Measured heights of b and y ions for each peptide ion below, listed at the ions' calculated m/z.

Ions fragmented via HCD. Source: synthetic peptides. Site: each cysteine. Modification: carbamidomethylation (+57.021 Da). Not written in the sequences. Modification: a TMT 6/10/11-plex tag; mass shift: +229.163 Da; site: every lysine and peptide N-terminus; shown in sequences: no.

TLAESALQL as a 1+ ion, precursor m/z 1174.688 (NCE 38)
260.160,30 = y2
331.218,879 = b1
444.302,859 = b2
515.339,779 = b3
644.382,939 = b4
731.414,999 = b5
802.451,609 = b6
915.535,210 = b7
1043.593,60 = b8

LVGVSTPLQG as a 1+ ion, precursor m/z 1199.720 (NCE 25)
204.098,60 = y2
343.254,210 = b1
414.235,320 = y4
442.323,380 = b2
499.344,170 = b3
515.282,70 = y5
598.413,629 = b4
602.314,20 = y6
685.445,390 = b5
786.492,999 = b6
857.473,40 = y9
996.629,80 = b8
1124.688,30 = b9

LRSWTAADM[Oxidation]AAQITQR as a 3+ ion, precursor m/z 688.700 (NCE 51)
175.119,909 = y1
250.181,280 = b2++
293.697,110 = b3++
303.178,220 = y2
343.254,300 = b1
386.737,50 = b4++
404.225,230 = y3
437.261,160 = b5++
472.779,200 = b6++
499.355,80 = b2
508.298,130 = b7++
517.309,170 = y4
565.811,999 = b8++
586.387,50 = b3
639.329,40 = b9++
645.368,110 = y5
716.405,150 = y6
772.467,20 = b4
787.442,150 = y7
873.514,40 = b5
944.552,40 = b6
1130.616,100 = b8

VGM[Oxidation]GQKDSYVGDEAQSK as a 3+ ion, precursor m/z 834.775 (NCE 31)
329.239,461 = b1
376.276,307 = y1
386.260,77 = b2
463.308,384 = y2
538.320,77 = b6++
591.366,307 = y3
595.834,999 = b7++
639.350,154 = b8++
662.403,384 = y4
720.881,307 = b9++
770.416,384 = b10++
791.446,461 = y5
856.440,307 = b12++
920.961,77 = b13++
963.494,230 = y7
1062.563,77 = y8
1312.658,77 = y10

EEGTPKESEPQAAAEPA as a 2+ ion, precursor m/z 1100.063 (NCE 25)
187.108,40 = y2
316.150,20 = y3
359.213,10 = b1
488.255,30 = b2
646.325,20 = b4
723.380,40 = b9++
754.373,50 = y8
835.935,40 = b11++
871.454,80 = b12++
906.973,130 = b13++
942.491,260 = b14++
1007.012,999 = b15++
1055.539,20 = b16++
1229.678,10 = b7
1445.752,30 = b9

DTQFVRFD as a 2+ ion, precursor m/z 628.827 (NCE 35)
281.113,250 = y2
345.197,450 = b1
437.214,80 = y3
446.245,100 = b2
488.774,999 = b6++
536.283,50 = y4
562.309,180 = b7++
574.303,559 = b3
683.351,90 = y5
721.372,639 = b4
811.410,80 = y6
820.440,270 = b5
912.457,519 = y7

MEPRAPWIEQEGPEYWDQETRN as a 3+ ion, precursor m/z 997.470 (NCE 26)
289.162,54 = y2
361.211,107 = b1
372.207,143 = b4++
390.210,428 = y3
407.726,143 = b5++
490.253,999 = b2
519.252,71 = y4
549.292,71 = b7++
605.834,161 = b8++
647.311,963 = y5
669.291,125 = y10++
670.355,589 = b9++
697.802,107 = y11++
734.384,285 = b10++
743.407,18 = b4
762.338,143 = y6
798.906,856 = b11++
814.444,18 = b5
826.353,36 = y13++
827.416,357 = b12++
875.943,36 = b13++
940.464,339 = b14++
948.417,125 = y7
1021.996,143 = b15++
1111.480,107 = y8
1115.035,71 = b16++
1172.549,392 = b17++
1251.078,196 = y20++
1301.099,54 = b19++
1337.576,18 = y10
1394.597,71 = y11

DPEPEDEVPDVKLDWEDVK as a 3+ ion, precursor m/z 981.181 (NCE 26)
345.197,999 = b1
376.276,290 = y1
442.250,30 = b2
475.344,539 = y2
571.292,430 = b3
590.371,140 = y3
719.414,70 = y4
745.935,90 = y8++
795.469,689 = y9++
797.388,70 = b5
852.982,10 = y10++
901.509,569 = y11++
904.970,180 = b12++
905.493,559 = y5
912.415,310 = b6
951.043,120 = y12++
961.512,100 = b13++
1015.564,220 = y13++
1019.025,420 = b14++
1020.520,160 = y6
1041.457,250 = b7
1073.078,70 = y14++
1112.065,20 = b15++
1133.604,140 = y7
1137.599,10 = y15++
1140.526,210 = b8
1176.586,60 = b16++
1186.125,320 = y16++
1234.099,250 = b17++
1250.647,20 = y17++
1283.634,50 = b18++
1299.173,370 = y18++
1352.605,230 = b10
1451.674,20 = b11
1490.862,50 = y8
1589.930,20 = y9
1704.957,20 = y10
1802.010,130 = y11

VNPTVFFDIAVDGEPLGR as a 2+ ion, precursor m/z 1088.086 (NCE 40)
175.119,190 = y1
232.140,70 = y2
329.239,619 = b1
345.224,20 = y3
442.277,799 = y4
443.282,689 = b2
540.334,60 = b3
571.320,20 = y5
628.341,999 = y6
641.382,180 = b4
740.450,160 = b5
743.368,50 = y7
842.437,20 = y8
887.519,50 = b6
913.474,50 = y9
1026.558,190 = y10
1034.587,10 = b7
1141.585,30 = y11
1149.614,80 = b8
1262.698,10 = b9
1288.653,20 = y12
1333.735,10 = b10
1435.722,20 = y13

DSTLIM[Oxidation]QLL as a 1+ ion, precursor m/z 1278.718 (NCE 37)
345.197,150 = b1
432.229,180 = b2
533.277,659 = b3
646.361,999 = b4
759.445,589 = b5
906.480,80 = b6
1034.539,40 = b7